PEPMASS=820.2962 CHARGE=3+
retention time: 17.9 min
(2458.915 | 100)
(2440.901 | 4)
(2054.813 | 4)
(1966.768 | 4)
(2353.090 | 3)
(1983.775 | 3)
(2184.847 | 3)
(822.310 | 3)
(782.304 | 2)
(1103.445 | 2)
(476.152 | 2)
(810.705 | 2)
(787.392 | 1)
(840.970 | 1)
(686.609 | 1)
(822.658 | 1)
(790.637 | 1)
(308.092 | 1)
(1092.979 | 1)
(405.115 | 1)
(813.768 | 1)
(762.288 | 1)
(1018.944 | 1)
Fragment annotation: y9+ = 1103.445 | y15+ = 1983.775 | y16+ = 2054.813 | b3+ = 405.115 | b4+ = 476.152 | p+ = 2458.915
Call: DC(cam)EAQC(cam)YEHYPHSC(cam)KGEC(cam)E [toss-up]
Measured neutral mass: 2457.867 Da

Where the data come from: The sample was sourced from Arabidopsis thaliana. Conditions of this sample: material: seedlings; time: 10 days; extract: anti-GFP immunoprecipitation. Protease used: trypsin. Data were collected with CID fragmentation on timsTOF Pro.